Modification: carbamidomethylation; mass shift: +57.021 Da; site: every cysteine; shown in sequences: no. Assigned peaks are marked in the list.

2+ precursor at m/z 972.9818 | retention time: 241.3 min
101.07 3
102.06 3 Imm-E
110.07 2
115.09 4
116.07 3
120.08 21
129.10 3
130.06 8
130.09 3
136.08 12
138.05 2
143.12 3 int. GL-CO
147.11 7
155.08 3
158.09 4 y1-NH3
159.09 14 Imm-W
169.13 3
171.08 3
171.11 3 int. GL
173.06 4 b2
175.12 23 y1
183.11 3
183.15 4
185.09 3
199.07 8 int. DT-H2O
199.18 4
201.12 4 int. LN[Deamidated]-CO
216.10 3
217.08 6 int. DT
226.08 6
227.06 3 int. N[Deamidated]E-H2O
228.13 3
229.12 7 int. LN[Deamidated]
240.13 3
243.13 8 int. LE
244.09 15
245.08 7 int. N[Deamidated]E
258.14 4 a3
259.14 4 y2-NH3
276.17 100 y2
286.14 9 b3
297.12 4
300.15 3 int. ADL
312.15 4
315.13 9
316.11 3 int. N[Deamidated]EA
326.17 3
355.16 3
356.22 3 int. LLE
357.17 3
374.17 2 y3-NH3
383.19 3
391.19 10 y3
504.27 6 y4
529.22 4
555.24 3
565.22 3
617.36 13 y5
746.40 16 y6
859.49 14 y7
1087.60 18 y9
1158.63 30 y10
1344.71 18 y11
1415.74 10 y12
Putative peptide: DGLN[Deamidated]EAWADLLELIDTR (moderate); DGLNEAWADLLELIDTR isolated at M+1 (very weak)
A deamidated peptide is hard to tell from a heavier isotope of the unmodified one.
Taxon: Homo sapiens

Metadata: The sample analysed here came from Homo sapiens. Conditions of this sample: strain: HUVEC (primary human umbilical vein endothelial cells); material: endothelial cells; treatment: interleukin 1-beta; extract: nuclear protein fraction; method: label-free DDA, Q Exactive. Proteolysis was carried out with trypsin. Fragmentation | HCD.